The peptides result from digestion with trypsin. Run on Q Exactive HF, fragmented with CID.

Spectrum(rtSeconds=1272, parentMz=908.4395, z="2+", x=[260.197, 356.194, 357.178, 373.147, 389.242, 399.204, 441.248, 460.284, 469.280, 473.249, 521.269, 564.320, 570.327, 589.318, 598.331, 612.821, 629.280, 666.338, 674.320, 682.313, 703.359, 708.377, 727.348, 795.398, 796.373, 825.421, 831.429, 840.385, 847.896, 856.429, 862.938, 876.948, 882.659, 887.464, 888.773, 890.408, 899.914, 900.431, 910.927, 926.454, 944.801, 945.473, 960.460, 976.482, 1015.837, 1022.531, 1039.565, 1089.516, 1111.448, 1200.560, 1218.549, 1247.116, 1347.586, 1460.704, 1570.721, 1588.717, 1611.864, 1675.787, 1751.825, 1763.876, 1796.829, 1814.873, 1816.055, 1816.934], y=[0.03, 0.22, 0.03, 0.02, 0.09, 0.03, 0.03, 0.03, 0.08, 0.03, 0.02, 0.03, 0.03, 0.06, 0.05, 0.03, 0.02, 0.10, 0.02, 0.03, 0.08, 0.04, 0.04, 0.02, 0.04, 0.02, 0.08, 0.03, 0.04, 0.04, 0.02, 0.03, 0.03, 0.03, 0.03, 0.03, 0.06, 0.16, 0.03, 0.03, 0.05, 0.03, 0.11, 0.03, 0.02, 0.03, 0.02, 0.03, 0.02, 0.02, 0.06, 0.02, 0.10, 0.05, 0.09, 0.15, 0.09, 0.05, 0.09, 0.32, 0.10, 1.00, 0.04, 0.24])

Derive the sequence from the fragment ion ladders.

For precursor m/z 908.4395 and charge 2+: neutral mass 1814.864 Da.

Series: y; read from: C-terminus; start: water plus a proton (19.018):
y2 260.197: +241.179 = a gap consistent with K + L/I
y3 389.242: +129.045 = E
y4 460.284: +71.042 = A
y5 589.318: +129.034 = E
y6 703.359: +114.041 = N
y7 831.429: +128.070 = Q
y8 960.460: +129.031 = E
y9 1089.516: +129.056 = E
y10 1218.549: +129.033 = E
y11 1347.586: +129.037 = E
y13 1588.717: +241.131 = a gap consistent with L/I + Q
The whole peptide (MH+) lies 227.15 above the last y ion, matching a gap consistent with A + R, or K + V

b series (read from the N-terminus; start 1.007, a proton):
b(n) 356.194: +355.187 = a gap (residues unknown)
b(n) 469.280: +113.086 = L/I
b(n) 598.331: +129.051 = E

From b 356.194, y 1588.717 and the neutral mass: 128.03 = Q

So far the sequence reads [227.15]QLEEEEQNEAE[241.179], with masses in place of the unread parts. Mass does not tell L from I, so L stands for either.

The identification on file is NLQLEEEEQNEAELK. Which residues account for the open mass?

227.15 = NL (calculated 227.127)
241.179 = LK (calculated 241.179)
The whole peptide comes to 1814.853 Da, against 1814.864 measured.

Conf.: confident, 99%
Labelled peaks: y(2) at 260.197, y(3) at 389.242, y(4) at 460.284, y(5) at 589.318, y(6) at 703.359, y(7) at 831.429, y(8) at 960.460, y(9) at 1089.516, y(10) at 1218.549, y(11) at 1347.586, y(13) at 1588.717, b(3) at 356.194, b(4) at 469.280, b(5) at 598.331, b(6) at 727.348, y(10)-H2O at 1200.560, y(13)-H2O at 1570.721, a(5) at 570.327, parent-NH3 2+ at 899.914